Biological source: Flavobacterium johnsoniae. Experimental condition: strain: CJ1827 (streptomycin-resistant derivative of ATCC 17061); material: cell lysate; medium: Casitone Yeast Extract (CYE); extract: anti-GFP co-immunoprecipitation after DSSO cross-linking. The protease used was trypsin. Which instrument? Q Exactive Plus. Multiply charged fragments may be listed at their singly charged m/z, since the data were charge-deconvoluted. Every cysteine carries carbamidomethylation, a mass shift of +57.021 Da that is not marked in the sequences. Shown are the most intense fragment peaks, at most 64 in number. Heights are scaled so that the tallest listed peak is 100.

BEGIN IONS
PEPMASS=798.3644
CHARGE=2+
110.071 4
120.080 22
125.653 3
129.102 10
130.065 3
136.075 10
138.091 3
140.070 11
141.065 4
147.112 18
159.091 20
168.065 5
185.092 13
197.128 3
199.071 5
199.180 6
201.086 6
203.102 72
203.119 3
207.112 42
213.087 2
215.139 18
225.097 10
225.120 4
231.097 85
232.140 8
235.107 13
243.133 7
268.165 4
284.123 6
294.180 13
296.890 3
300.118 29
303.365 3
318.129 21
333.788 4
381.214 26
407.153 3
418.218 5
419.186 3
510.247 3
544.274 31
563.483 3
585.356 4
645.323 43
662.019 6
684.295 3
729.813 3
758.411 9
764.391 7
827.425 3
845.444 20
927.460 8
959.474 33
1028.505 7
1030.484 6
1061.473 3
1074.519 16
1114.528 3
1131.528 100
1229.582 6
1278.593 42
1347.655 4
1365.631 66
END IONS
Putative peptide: TESFGDNSLTYSFK (prob. 0.99)
Intensity explained: 78%; Backbone bonds with an ion: 12 of 13; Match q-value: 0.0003; From protein: Chromosome partitioning protein ParA (SAMN05444388_10241, A0A1M6XSP6); Organism: Flavobacterium johnsoniae
Marked peaks: 120.080 = Imm-F, 129.102 = y1-H2O, 136.075 = Imm-Y, 147.112 = y1, 197.128 = int(LT-H2O), 203.102 = a2, 207.112 = int(SF-CO), 213.087 = b2-H2O, 215.139 = int(LT), 231.097 = b2, 235.107 = int(SF), 294.180 = y2, 300.118 = b3-H2O, 318.129 = b3, 381.214 = y3, 407.153 = int(SFGD), 544.274 = y4, 645.323 = y5, 758.411 = y6, 827.425 = y7-H2O, 845.444 = y7, 959.474 = y8, 1074.519 = y9, 1131.528 = y10, 1278.593 = y11, 1365.631 = y12